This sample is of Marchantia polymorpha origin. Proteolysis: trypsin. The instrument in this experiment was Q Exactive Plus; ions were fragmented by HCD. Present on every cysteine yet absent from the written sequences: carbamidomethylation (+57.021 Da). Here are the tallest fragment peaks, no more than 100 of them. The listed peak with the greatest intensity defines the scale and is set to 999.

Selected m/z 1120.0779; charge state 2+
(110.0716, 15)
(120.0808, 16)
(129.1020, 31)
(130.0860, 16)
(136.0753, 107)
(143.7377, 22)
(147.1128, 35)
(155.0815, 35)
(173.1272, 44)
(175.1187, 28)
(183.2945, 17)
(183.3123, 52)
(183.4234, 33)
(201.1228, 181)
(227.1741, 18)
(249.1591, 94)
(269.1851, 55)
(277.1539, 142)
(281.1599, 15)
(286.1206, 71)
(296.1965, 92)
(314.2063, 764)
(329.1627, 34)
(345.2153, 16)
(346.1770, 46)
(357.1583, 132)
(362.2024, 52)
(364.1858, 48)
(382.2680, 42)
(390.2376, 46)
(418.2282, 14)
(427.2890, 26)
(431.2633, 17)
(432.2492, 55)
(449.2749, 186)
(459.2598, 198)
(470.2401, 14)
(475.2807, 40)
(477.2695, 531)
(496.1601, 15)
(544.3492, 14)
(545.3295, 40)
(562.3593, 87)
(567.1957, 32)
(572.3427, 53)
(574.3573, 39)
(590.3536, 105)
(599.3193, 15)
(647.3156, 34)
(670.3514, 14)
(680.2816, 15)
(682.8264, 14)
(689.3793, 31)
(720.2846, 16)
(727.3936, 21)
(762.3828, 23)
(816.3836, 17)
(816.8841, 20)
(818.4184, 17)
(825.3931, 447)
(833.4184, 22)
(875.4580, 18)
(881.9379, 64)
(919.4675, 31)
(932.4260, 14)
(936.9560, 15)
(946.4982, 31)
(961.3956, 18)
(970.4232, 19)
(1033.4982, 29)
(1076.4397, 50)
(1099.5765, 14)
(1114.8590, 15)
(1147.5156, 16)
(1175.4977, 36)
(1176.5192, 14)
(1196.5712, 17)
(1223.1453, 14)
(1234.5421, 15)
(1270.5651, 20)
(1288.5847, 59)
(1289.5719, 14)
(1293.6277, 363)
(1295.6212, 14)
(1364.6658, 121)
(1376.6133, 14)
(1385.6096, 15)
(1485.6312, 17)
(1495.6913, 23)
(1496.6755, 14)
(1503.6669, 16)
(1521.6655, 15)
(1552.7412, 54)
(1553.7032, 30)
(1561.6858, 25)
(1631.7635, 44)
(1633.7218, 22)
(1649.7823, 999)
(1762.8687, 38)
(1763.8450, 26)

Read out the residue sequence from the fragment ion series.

Precursor neutral mass is 2238.141 Da (m/z 1120.0779, charge state 2+).

y fragments, read from the C-terminus, starting with one water and one proton (19.018):
y1 147.1128: +128.0950 = K
y3 362.2024: +215.0896 = a gap consistent with N + T, or Q + S
y4 475.2807: +113.0783 = L/I
y5 574.3573: +99.0766 = V
y6 689.3793: +115.0220 = D
y7 818.4184: +129.0391 = E
y8 919.4675: +101.0491 = T
y9 1033.4982: +114.0307 = N
y10 1196.5712: +163.0730 = Y
y11 1293.6277: +97.0565 = P
y12 1364.6658: +71.0381 = A
y13 1495.6913: +131.0255 = M
y15 1649.7823: +154.0910 = a gap consistent with G + P
y16 1762.8687: +113.0864 = L/I
From the last y ion to the intact peptide (MH+): 476.28 = unidentified residues

Start at 1.007 (a proton) and follow the b series from the N-terminus:
b2 201.1228: +200.1155 = a gap consistent with L/I + S, or T + V
b3 314.2063: +113.0835 = L/I
b4 477.2695: +163.0632 = Y
b5 590.3536: +113.0841 = L/I
b? 875.4580: +285.1044 = unidentified residues
b? 946.4982: +71.0402 = A

From these steps alone: [gap 200.1155]LYL[gap 154.0910]MAPYNTEDVL[gap 215.0896]K. Leu and Ile weigh the same, so both are written L.

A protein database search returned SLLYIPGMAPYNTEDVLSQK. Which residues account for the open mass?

200.1155 = SL (calculated 200.116)
154.0910 = PG (calculated 154.074)
215.0896 = SQ (calculated 215.091)
Whole peptide: calculated 2238.124 Da, measured 2238.141.

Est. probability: 0.90
Peak identities: y_15 1649.7823; b_3 314.2063; b_4 477.2695; y_15²⁺ 825.3931; y_11 1293.6277; b_4-H2O 459.2598; a_4 449.2749; b_2 201.1228; int LY 277.1539; int PGMA 357.1583; y_12 1364.6658; immonium Y 136.0753; b_5 590.3536; int LY-CO 249.1591; b_3-H2O 296.1965; a_5 562.3593; int PGM 286.1206; y_16²⁺ 881.9379; y_14 1552.7412; b_5-H2O 572.3427; y_3 362.2024; int LLY 390.2376; a_2 173.1272; y_15-H2O 1631.7635; y_4 475.2807; y_5 574.3573; y_16 1762.8687; y_1 147.1128; int PG 155.0815; y_11²⁺ 647.3156; y_6 689.3793; b_9 946.4982; y_1-H2O 129.1020; y_8 919.4675; y_9 1033.4982; y_13 1495.6913; y_15-NH3²⁺ 816.8841; int LL 227.1741; b_8 875.4580; y_7 818.4184; y_15-H2O²⁺ 816.3836; y_10 1196.5712; int PYNTED 720.2846; y_1-NH3 130.0860; y_12²⁺ 682.8264